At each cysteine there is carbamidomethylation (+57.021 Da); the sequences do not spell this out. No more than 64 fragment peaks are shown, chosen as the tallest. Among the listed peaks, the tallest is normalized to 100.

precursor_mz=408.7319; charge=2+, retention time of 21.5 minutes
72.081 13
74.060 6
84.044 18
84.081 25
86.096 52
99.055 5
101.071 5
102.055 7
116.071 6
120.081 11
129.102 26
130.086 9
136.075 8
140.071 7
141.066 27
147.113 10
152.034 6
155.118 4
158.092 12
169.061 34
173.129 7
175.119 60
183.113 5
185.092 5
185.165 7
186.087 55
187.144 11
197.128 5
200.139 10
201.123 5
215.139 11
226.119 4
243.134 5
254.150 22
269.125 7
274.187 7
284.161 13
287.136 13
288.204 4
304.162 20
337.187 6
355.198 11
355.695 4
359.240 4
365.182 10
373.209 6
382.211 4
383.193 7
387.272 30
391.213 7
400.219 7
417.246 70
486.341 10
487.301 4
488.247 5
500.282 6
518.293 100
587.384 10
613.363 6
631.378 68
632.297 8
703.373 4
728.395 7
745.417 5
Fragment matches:
* 175.119 = y1+ +R
* 304.162 = y2+ +E
* 417.246 = y3+ +I
* 518.293 = y4+ +T
* 631.378 = y5+ +L
* 745.417 = y6+ +N
* 186.087 = b2+ +AN
* 400.219 = b4+ +LT
* 287.136 = y2-NH3+
* 500.282 = y4-H2O+
* 613.363 = y5-H2O+
* 728.395 = y6-NH3+
* 169.061 = b2-NH3+
* 382.211 = b4-H2O+
* 383.193 = b4-NH3+
* 158.092 = a2+
* 187.144 = int. LT-CO
* 197.128 = int. LT-H2O
* 215.139 = int. LT
* 243.134 = int. IE
* 74.060 = imm. T
* 84.044 = imm. E-H2O
* 86.096 = imm. L/I
* 102.055 = imm. E
Hits:
* ANLTIER [99%]
PTMs: none
Elemental formula: C34H61N11O12
Theoretical neutral mass: 815.4501 Da
Share of listed intensity explained: 61%
Cleavages seen: 6 of 6
From protein: ABC transporter F member 5 (KIW84_052087, A0A9D5AEN5)
Observed mass: 815.449 Da
Order taken from the database: none

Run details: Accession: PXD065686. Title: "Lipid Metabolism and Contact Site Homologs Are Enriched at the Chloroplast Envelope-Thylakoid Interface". Organism(s): Lathyrus oleraceus. Sample details: material: chloroplast membrane fraction; extract: sucrose gradient membrane fraction, in-gel tryptic digest. The protease here was trypsin. The mass spectrometer used for acquisition was Orbitrap Eclipse.